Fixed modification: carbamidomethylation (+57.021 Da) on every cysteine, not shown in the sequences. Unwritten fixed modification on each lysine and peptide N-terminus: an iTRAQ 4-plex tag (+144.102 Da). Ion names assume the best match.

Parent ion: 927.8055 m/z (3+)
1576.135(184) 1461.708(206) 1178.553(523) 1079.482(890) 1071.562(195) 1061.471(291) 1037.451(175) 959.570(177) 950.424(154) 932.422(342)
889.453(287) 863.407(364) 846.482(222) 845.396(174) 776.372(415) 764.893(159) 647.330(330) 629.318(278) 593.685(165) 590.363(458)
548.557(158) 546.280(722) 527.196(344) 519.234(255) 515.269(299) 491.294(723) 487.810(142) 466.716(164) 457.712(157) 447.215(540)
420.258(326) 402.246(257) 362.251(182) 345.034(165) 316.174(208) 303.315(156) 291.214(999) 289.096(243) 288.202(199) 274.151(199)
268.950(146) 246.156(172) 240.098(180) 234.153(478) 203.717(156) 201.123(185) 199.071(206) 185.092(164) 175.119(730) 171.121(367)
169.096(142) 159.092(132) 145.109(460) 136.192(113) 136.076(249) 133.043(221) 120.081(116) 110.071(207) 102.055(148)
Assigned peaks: {"102.055": "imm(E)", "133.043": "imm(C(cam))", "145.109": "whole tag", "201.123": "int(VT)", "289.096": "int(CQ)", "291.214": "y1", "316.174": "b2", "402.246": "y2-H2O", "420.258": "y2", "447.215": "b3", "491.294": "y3", "546.280": "b4", "590.363": "y4", "629.318": "b5-H2O", "647.330": "b5", "776.372": "b6", "845.396": "b7-H2O", "846.482": "y6", "863.407": "b7", "932.422": "b8-H2O", "959.570": "y7", "1061.471": "b9-H2O", "1079.482": "b9", "1178.553": "b10"}
Peptide call: GNMVTESSEVVAVCQSLQQVAEK, 0.99
Mods: only the fixed ones
Elemental formula: C110[13C]6H197N31[15N]2O41S2
Calculated mass: 2780.3928 Da
Precursor error: +0.7 ppm
Share of listed intensity explained: 56%
Cleavages seen: 14 of 22
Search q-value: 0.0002
Protein match: MMS19 nucleotide excision repair protein homolog (Mms19, Q9D071)
Residues: 587-609
Protein's organism: Mus musculus
Order not fixed by the main ion series: G1-N2, S8-E9, V11-S16

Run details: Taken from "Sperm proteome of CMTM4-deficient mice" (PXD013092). The sample derives from Mus musculus. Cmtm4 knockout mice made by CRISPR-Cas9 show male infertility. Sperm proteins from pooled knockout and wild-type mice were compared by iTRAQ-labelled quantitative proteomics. The sample: material: sperm; itraq mix: Cmtm4 knockout and wild type. Digestion was done with trypsin. Which instrument? Q Exactive.